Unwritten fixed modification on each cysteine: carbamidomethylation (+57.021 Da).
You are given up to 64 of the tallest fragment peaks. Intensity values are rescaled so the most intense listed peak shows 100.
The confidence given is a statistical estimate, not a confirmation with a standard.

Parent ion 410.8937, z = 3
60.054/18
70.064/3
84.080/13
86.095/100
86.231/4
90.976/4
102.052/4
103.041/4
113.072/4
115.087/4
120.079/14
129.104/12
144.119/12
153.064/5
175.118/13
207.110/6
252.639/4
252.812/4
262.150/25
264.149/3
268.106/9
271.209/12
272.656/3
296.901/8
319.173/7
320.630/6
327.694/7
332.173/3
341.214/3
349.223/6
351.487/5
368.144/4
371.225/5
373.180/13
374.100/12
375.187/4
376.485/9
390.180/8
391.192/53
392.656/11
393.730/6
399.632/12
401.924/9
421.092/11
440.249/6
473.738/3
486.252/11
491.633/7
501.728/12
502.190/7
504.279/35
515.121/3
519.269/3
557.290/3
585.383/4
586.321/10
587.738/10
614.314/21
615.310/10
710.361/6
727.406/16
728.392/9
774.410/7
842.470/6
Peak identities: {"imm. K-NH3": 84.080, "imm. L/I": 86.095, "y1": 175.118, "y4^2": 252.639, "y2": 262.150, "b3": 371.225, "y3-H2O": 373.180, "y3": 391.192, "b4": 486.252, "y4": 504.279, "b5": 557.290, "a6": 586.321, "b6": 614.314, "b7-NH3": 710.361, "b7": 727.406, "y7-NH3": 728.392}
Assignment: KLEDAGLIESR
Estimated probability: 99%
Elemental formula: C52H91N15O19
Theoretical neutral mass: 1229.6616 Da
Precursor mass error: -1.9 ppm
Explained intensity: 50%
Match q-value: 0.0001
Protein's organism: Haloferax mediterranei

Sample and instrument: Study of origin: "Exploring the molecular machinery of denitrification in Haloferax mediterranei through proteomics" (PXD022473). Sample: Haloferax mediterranei ATCC 33500. Sample details: strain: R-4 (ATCC 33500); material: membrane fraction (detergent micelles); genotype: wild type; treatment: anaerobic with 50 mM nitrate (denitrifying); time: 6 days anaerobic incubation; medium: 20% salt water with 0.5% yeast extract; extract: Triton X-100 solubilised membrane proteins; method: reversed-phase peptide LC, positive ESI QTOF, Auto MS/MS. Cleaved with trypsin. Dissociation method: CID.